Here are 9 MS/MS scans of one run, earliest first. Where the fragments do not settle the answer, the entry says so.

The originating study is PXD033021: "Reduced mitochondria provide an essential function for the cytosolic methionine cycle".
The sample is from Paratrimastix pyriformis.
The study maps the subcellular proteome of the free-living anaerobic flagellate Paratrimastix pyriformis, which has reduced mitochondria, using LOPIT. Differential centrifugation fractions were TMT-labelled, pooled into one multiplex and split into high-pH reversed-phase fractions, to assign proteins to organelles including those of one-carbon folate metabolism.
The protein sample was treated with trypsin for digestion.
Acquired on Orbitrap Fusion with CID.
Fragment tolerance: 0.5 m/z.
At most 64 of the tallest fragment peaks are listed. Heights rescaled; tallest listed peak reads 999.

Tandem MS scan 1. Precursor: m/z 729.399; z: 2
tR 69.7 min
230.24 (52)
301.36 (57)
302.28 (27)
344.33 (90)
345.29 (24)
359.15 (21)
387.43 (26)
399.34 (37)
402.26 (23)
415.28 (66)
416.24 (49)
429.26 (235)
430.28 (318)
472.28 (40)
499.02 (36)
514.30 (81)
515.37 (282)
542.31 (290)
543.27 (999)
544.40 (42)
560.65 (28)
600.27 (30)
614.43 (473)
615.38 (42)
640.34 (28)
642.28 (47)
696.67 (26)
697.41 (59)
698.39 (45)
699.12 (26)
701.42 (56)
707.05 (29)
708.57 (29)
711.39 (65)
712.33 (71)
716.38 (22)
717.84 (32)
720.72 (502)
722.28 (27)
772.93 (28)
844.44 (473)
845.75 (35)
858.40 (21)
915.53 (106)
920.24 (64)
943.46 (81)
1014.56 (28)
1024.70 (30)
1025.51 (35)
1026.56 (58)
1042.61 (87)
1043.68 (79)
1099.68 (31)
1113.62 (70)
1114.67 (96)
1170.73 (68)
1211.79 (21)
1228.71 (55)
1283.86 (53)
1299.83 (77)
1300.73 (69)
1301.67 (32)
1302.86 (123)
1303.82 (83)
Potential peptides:
1. [TMT6plex]-NAQGEDVVAGIR	99%
Peak assignments:
- 344.33: b1
- 345.29: y3
- 387.43: a2
- 399.34: y4-NH3
- 415.28: b2
- 515.37: y5 or a3
- 543.27: b3
- 544.40: b3 M+1
- 600.27: b4
- 614.43: y6
- 615.38: y6 M+1
- 701.42: a5
- 712.33: b5-NH3
- 720.72: prec-H2O(2+)
- 844.44: b6
- 915.53: y9
- 943.46: b7
- 1014.56: a8
- 1024.70: b8-H2O
- 1026.56: y10-NH3
- 1042.61: b8
- 1113.62: b9
- 1114.67: y11
- 1170.73: b10
- 1283.86: b11

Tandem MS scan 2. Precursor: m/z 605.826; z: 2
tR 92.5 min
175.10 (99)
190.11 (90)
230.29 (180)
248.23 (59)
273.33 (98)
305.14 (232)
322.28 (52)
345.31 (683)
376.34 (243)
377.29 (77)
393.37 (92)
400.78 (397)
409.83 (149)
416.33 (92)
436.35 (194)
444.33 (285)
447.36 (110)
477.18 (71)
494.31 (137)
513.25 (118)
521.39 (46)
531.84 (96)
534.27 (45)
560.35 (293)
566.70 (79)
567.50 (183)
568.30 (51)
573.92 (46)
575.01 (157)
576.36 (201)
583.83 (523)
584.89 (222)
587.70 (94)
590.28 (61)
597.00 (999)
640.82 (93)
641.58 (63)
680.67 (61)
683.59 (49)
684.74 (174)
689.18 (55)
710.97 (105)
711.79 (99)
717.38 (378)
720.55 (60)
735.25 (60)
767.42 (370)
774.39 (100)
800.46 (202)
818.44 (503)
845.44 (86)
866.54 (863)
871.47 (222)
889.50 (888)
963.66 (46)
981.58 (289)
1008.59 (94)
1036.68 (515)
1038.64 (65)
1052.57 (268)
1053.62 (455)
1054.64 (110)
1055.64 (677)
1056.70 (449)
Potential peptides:
1. [TMT6plex]-DVC[Carbamidomethyl]LTAFR	99%
Peak assignments:
- 175.10: y1
- 305.14: y2-NH3
- 322.28: y2
- 345.31: b1
- 376.34: y3-NH3
- 377.29: y3-NH3 M+1
- 393.37: y3
- 416.33: a2
- 444.33: b2
- 494.31: y4
- 576.36: a3
- 590.28: y5-NH3
- 597.00: prec-H2O(2+)
- 717.38: b4
- 767.42: y6
- 800.46: b5-H2O
- 818.44: b5
- 866.54: y7
- 871.47: b6-H2O
- 889.50: b6
- 1008.59: a7
- 1036.68: b7

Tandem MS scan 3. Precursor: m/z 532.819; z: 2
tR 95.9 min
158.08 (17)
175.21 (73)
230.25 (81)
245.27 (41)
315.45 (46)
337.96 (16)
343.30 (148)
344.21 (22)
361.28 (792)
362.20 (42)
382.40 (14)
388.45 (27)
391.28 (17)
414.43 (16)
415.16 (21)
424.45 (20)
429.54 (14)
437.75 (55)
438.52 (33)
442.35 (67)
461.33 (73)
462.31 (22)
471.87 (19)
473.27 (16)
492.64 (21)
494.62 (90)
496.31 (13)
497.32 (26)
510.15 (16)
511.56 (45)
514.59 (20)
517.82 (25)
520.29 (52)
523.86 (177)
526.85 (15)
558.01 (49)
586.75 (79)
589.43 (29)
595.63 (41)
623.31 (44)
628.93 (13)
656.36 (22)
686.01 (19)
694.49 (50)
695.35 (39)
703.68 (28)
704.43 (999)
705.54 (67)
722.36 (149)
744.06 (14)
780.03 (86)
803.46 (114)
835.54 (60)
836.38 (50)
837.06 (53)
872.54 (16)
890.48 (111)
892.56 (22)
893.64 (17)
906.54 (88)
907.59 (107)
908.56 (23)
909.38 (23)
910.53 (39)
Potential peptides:
1. [TMT6plex]-IVFDVSR	99%
Peak assignments:
- 175.21: y1
- 343.30: b1
- 361.28: y3
- 362.20: y3 M+1
- 442.35: b2
- 523.86: prec-H2O(2+)
- 589.43: b3
- 623.31: y5
- 704.43: b4
- 705.54: b4 M+1
- 722.36: y6
- 803.46: b5
- 872.54: b6-H2O
- 890.48: b6

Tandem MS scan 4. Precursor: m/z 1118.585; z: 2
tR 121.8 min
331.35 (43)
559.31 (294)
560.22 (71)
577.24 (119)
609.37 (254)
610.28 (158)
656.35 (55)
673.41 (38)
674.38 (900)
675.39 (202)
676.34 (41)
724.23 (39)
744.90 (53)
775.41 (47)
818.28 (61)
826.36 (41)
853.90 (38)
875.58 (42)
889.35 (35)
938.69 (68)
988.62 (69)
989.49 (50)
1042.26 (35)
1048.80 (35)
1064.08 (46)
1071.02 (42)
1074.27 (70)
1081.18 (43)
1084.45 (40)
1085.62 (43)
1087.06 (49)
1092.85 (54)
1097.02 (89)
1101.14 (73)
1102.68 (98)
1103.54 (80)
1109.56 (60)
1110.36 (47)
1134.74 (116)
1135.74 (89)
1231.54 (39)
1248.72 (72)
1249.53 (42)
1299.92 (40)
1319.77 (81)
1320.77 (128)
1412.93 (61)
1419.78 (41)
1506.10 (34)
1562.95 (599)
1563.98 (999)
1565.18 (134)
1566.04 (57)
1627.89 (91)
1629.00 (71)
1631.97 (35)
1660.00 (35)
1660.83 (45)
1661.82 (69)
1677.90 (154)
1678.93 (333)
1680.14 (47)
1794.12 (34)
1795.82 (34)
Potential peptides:
1. [TMT6plex]-TLDN[Deamidated]GSVANPVLTDYVATR	98%
Peak assignments:
- 331.35: b1
- 559.31: b3
- 560.22: b3 M+1
- 609.37: y5
- 656.35: b4-H2O
- 674.38: b4
- 675.39: b4 M+1
- 938.69: y8
- 988.62: b8
- 989.49: b8 M+1
- 1085.62: b9-NH3
- 1102.68: b9
- 1103.54: b9 M+1
- 1109.56: prec-H2O(2+)
- 1134.74: y10
- 1135.74: y10 M+1
- 1248.72: y11
- 1249.53: y11 M+1
- 1319.77: y12
- 1562.95: y15
- 1627.89: b14
- 1629.00: b14 M+1
- 1660.00: y16-H2O
- 1660.83: y16-NH3
- 1677.90: y16

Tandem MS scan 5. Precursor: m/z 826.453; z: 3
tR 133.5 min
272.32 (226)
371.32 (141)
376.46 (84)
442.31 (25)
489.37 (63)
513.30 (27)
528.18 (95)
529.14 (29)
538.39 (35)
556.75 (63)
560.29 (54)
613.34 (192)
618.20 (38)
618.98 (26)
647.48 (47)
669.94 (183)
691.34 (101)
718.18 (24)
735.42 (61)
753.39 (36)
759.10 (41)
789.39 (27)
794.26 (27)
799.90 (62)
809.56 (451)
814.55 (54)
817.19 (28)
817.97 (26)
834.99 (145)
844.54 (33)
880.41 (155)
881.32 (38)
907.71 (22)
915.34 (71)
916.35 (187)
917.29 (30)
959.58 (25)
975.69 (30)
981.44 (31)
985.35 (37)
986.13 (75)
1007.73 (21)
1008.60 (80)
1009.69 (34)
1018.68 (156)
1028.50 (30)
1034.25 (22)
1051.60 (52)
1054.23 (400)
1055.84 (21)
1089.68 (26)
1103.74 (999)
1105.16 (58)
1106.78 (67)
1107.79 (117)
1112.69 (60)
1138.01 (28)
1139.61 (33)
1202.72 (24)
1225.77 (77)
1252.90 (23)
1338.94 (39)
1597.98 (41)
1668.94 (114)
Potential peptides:
1. [TMT6plex]-MQAMPQPVILMQAPAQAAVPR	99%
Peak assignments:
- 272.32: y2
- 371.32: y3
- 442.31: y4
- 489.37: b2
- 513.30: y5
- 560.29: b3
- 669.94: b10(2+)
- 691.34: b4
- 735.42: b11(2+)
- 809.56: y8
- 834.99: b13(2+)
- 880.41: y9
- 881.32: y9 M+1
- 916.35: b6
- 917.29: b6 M+1
- 959.58: y18(2+)
- 1008.60: y10
- 1018.68: b17(2+)
- 1054.23: b18(2+)
- 1103.74: b19(2+)
- 1112.69: b8
- 1139.61: y11
- 1225.77: b9
- 1338.94: b10
- 1597.98: b12
- 1668.94: b13

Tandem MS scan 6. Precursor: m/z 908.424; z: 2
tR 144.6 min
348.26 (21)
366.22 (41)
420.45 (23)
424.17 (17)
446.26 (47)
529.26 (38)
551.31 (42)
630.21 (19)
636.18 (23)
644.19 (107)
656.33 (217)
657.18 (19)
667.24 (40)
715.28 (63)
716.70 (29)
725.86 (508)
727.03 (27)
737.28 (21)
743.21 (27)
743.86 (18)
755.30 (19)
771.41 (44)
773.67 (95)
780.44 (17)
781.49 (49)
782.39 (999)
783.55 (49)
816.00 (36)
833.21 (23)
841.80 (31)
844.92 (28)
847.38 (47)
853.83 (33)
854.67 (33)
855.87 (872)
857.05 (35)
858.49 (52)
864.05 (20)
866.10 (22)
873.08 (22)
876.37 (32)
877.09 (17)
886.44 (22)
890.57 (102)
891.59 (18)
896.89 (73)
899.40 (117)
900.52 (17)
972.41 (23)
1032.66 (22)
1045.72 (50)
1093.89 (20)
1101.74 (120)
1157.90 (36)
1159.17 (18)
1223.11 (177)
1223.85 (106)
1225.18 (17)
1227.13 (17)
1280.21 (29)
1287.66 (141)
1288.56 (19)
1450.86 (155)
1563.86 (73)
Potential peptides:
1. [TMT6plex]-TDPNNSNEWYLFS	90%
Peak assignments:
- 348.26: y3-H2O
- 366.22: y3
- 446.26: b2
- 529.26: y4
- 715.28: y5
- 771.41: b5
- 858.49: b6
- 899.40: prec-H2O(2+)
- 972.41: b7
- 1045.72: y8
- 1101.74: b8
- 1287.66: b9
- 1288.56: b9 M+1
- 1450.86: b10
- 1563.86: b11

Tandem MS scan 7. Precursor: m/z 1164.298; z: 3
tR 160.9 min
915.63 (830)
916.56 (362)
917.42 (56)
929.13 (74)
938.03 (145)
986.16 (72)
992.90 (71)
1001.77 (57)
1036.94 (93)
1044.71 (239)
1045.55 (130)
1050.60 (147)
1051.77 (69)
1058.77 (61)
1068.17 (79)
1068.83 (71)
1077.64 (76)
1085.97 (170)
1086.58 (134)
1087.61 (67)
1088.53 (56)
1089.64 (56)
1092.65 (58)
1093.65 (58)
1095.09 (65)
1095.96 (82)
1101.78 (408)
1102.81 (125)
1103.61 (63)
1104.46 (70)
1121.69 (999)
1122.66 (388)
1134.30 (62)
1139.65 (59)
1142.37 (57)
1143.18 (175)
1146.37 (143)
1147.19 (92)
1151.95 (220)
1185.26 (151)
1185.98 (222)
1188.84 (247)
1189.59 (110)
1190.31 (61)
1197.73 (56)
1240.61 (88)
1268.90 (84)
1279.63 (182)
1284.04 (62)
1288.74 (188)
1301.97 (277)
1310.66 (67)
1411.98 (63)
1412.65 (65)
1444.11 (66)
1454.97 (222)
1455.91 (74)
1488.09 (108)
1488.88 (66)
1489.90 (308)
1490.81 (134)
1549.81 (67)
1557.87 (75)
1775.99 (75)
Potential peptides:
1. [TMT6plex]-ALTGSFEGEPGTLGTQVQSVLSGEPLTDLK[TMT6plex] selected as M+1	90%
Peak assignments:
- 915.63: y6
- 916.56: y6 M+1
- 929.13: b17-H2O(2+)
- 938.03: b17(2+)
- 1036.94: b19-H2O(2+)
- 1044.71: y7
- 1045.55: y7 M+1
- 1093.65: a9
- 1095.09: b20(2+)
- 1101.78: y8
- 1102.81: y8 M+1
- 1121.69: b9
- 1122.66: b9 M+1
- 1151.95: b21(2+)
- 1185.26: y21(2+)
- 1188.84: y9
- 1301.97: y10
- 1444.11: b27(2+)
- 1488.09: y12
- 1489.90: b13
- 1490.81: b13 M+1
- 1557.87: b29(2+)
- 1775.99: b16

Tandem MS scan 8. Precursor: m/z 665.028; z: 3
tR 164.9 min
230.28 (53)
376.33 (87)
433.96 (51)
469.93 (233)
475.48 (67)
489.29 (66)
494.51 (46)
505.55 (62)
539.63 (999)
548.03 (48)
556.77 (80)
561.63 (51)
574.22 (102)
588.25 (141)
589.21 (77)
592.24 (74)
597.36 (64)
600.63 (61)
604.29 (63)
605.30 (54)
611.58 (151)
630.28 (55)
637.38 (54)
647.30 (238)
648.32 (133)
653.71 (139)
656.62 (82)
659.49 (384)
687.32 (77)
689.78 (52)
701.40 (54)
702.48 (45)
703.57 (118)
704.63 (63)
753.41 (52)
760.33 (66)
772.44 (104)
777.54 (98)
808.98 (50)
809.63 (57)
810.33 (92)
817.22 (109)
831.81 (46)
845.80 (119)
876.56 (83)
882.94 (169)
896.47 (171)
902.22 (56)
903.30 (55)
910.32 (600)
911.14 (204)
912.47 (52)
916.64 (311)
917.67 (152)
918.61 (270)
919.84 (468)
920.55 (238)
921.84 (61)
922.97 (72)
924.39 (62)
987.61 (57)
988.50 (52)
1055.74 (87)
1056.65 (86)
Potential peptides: not identified

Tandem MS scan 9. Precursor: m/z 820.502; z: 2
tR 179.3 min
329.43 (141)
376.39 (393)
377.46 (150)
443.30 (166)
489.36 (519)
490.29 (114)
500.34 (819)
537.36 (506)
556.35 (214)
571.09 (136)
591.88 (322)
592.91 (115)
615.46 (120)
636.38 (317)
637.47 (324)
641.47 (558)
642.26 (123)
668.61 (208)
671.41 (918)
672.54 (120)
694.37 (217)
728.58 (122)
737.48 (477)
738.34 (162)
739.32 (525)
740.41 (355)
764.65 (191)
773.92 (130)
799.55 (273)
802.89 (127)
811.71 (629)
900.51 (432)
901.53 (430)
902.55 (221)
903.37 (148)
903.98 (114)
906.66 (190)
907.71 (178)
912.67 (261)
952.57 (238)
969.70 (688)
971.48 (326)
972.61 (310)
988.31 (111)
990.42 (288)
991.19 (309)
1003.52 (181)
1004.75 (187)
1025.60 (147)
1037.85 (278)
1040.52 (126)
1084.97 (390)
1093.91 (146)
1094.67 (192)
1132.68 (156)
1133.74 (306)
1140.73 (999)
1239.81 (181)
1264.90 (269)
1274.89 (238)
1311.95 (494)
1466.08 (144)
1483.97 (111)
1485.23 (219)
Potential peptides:
1. [TMT6plex]-VNIDQLIDVILR	99%
Peak assignments:
- 329.43: b1
- 443.30: b2
- 500.34: y4
- 556.35: b3
- 615.46: y5
- 671.41: b4
- 672.54: b4 M+1
- 728.58: y6
- 799.55: b5
- 811.71: prec-H2O(2+)
- 912.67: b6
- 952.57: y8-NH3
- 969.70: y8
- 1025.60: b7
- 1084.97: y9
- 1140.73: b8
- 1239.81: b9
- 1311.95: y11
- 1466.08: b11